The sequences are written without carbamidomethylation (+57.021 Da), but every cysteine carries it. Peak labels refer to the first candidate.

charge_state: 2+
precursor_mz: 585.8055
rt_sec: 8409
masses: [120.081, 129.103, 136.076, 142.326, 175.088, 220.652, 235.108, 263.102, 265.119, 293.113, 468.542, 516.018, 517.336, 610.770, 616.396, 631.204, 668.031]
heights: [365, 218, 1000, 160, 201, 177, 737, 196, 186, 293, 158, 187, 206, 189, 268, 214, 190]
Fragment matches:
517.336 → y5
616.396 → y6
263.102 → b2
129.103 → y1-H2O
235.108 → a2
265.119 → int(YE-CO)
293.113 → int(YE)
120.081 → imm F
136.076 → imm Y
Best match: DFYEVLGLSK
Assignment confidence: 90%
PTMs: none; Cleavages seen: 3 of 9; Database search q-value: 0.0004; Species: Proteus mirabilis; Residues whose order the peaks leave open: D1-F2, Y3-E4, L6-K10

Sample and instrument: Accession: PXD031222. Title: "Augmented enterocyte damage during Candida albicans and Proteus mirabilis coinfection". The study covers Candida albicans and Proteus mirabilis HI4320. Sample details: strain: HI4320; medium: KBM cell culture medium; treatment: none (unconditioned medium); time: 5 h. enzyme=trypsin. Spectrometer: Q Exactive HF.